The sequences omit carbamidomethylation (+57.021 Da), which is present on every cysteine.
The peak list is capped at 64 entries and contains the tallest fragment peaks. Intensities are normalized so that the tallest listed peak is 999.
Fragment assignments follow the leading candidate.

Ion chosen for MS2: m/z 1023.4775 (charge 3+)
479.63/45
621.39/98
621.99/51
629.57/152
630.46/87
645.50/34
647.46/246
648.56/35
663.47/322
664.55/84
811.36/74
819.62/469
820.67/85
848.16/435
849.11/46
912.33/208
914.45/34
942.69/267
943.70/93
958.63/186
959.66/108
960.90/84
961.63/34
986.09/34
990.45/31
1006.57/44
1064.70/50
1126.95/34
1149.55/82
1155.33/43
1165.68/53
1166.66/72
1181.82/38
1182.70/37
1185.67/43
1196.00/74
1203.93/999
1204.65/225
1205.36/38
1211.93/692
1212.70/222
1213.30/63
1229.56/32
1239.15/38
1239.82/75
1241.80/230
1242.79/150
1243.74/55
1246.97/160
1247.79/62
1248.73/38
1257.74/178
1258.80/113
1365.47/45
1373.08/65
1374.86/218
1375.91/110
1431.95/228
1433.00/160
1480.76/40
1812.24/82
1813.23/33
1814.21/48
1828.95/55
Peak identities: y6+ (630.46) | y10+ (958.63) | y13+ +P[Oxidation]GE (1257.74) | y17++ (819.62) | y18++ +G (848.16) | y19++ +Q (912.33) | y23++ (1126.95) | y24++ +G (1155.33) | y25++ +P[Oxidation] (1211.93) | y29++ (1373.08) | b8+ (647.46) | b15+ (1374.86) | b16+ +G (1431.95) | y13++ or b8-H2O+ (629.57) | b14+ or y26++ (1246.97) | b8+ iso1 (648.56) | y10+ iso1 (959.66) | y13+ iso1 (1258.80) | b15+ iso1 (1375.91) | b16+ iso1 (1433.00)
Putative IDs:
#1 GLPGPPGAP[Oxidation]GPQGFQGPPGEP[Oxidation]GEP[Oxidation]GASGPM[Oxidation]GPR [0.20]
#2 GLPGPPGAP[Oxidation]GPQGFQGPP[Oxidation]GEPGEP[Oxidation]GASGPM[Oxidation]GPR [0.10]
Same sequence; the site is what is uncertain.
Neutral mass: 3067.411 Da

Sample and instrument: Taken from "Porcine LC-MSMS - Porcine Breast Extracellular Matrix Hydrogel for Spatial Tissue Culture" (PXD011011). Organism of origin: Sus scrofa domesticus. Sample details: material: decellularized breast fatty tissue extracellular matrix. Digestion enzyme: trypsin. MS instrument: LTQ Orbitrap Elite. Fragments were measured at unit resolution, so match them within 0.5 m/z.